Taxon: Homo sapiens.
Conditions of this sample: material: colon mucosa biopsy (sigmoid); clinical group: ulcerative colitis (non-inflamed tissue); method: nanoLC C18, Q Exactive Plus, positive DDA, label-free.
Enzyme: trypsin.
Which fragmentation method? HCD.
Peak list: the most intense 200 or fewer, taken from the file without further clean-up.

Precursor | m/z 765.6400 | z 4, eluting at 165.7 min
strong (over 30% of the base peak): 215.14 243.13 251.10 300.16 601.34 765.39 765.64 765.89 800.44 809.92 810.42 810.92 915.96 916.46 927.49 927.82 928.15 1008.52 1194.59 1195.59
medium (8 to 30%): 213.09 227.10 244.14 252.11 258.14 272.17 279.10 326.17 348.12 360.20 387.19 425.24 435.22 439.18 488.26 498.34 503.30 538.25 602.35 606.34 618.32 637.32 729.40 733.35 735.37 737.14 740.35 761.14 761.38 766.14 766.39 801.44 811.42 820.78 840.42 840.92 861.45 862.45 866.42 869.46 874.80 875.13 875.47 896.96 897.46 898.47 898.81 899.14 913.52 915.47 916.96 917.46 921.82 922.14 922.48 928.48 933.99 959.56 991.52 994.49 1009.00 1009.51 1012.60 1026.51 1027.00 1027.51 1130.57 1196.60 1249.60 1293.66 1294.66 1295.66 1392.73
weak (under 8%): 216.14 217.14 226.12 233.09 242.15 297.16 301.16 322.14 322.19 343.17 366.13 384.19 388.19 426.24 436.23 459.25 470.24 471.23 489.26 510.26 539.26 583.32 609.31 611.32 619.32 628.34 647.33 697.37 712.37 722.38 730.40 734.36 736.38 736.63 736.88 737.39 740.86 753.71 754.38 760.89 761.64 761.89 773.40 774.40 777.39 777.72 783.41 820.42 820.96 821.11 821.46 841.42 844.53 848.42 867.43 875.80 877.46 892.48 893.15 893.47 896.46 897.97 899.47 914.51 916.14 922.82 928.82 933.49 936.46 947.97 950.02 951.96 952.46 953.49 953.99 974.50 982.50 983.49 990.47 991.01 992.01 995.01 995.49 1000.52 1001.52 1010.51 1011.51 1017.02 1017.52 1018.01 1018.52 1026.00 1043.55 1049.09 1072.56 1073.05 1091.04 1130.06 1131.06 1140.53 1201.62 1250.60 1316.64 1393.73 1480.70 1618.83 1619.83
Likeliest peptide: DYSAYYRQIEELRSQIKDAQLQNAR as its M+1 isotope (0.90)
PTMs: none; Molecular formula: C132H208N40O44; Matched intensity: 37%; Backbone bonds with an ion: 14 of 24; Observed mass: 3058.531 Da (M+1 peak); Order taken from the database: Y5-I9, L12-Q15, N23-R25
Annotation: 251.10 -> a2, 252.11 -> a2 13C, 279.10 -> b2, 322.14 -> int YSA, 343.17 -> y3-NH3, 348.12 -> b3-H2O, 360.20 -> y3, 366.13 -> b3, 471.23 -> y4-NH3, 488.26 -> y4, 489.26 -> y4 13C, 601.34 -> y5, 602.35 -> y5 13C, 712.37 -> y6-NH3, 729.40 -> y6, 730.40 -> y6 13C, 736.63 -> y24⁴⁺, 736.88 -> y24⁴⁺ 13C, 737.14 -> y24⁴⁺ 13C2, 737.39 -> y24⁴⁺ 13C3, 753.71 -> b18³⁺, 760.89 -> precursor-H2O⁴⁺, 761.14 -> precursor-NH3⁴⁺, 765.39 -> precursor⁴⁺, 765.64 -> precursor⁴⁺ 13C, 765.89 -> precursor⁴⁺ 13C2, 766.14 -> precursor⁴⁺ 13C3, 777.39 -> b19³⁺, 777.72 -> b19³⁺ 13C, 783.41 -> y7-NH3, 800.44 -> y7, 801.44 -> y7 13C, 820.96 -> y14²⁺, 821.46 -> y14²⁺ 13C, 874.80 -> y21³⁺, 875.13 -> y21³⁺ 13C, 875.47 -> y21³⁺ 13C2, 875.80 -> y21³⁺ 13C3, 897.46 -> y8-H2O, 898.47 -> y22³⁺, 898.81 -> y22³⁺ 13C, 899.14 -> y22³⁺ 13C2, 899.47 -> y22³⁺ 13C3, 915.47 -> y8, 927.49 -> y23³⁺, 927.82 -> y23³⁺ 13C, 928.15 -> y23³⁺ 13C2, 950.02 -> y16²⁺, 951.96 -> b15²⁺, 952.46 -> b15²⁺ 13C, 1043.55 -> y9, 1130.06 -> b18²⁺, 1130.57 -> b18²⁺ 13C, 1131.06 -> b18²⁺ 13C2